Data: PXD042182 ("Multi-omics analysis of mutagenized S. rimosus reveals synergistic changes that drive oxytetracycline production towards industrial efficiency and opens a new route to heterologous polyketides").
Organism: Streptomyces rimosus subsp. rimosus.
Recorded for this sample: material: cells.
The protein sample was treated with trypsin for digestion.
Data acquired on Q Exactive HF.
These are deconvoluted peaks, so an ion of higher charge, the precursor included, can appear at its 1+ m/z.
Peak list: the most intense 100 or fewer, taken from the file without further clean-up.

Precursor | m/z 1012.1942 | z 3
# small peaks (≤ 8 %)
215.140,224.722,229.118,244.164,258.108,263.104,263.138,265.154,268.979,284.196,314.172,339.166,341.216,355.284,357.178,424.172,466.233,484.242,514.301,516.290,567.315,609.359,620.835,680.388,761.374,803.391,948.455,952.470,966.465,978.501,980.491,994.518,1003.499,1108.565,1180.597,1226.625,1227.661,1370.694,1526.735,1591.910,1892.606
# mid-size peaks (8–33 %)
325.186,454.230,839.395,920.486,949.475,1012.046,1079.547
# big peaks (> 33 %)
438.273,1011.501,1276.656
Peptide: LAELADFYGVPVQELLPGTTPGGAAEPPPK [0.90]
PTMs: none
Molecular formula: C140H216N32O43
Precursor error: -3.0 ppm
Cleavages seen: 8 of 29
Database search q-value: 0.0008
Protein: Helix-turn-helix protein (SRIMR7_34370, A0ABY3ZAA1)
Position in protein: 55-84
Fragment assignments:
y14 1276.656
y4 438.273
y10 920.486
b10 1079.547
int. PVQE 454.230
int. PVQ 325.186
y5 567.315
int. QE 258.108
y2 244.164
int. VQE 357.178
y3 341.216
b3 314.172
int. DF 263.104
int. VQE-H2O 339.166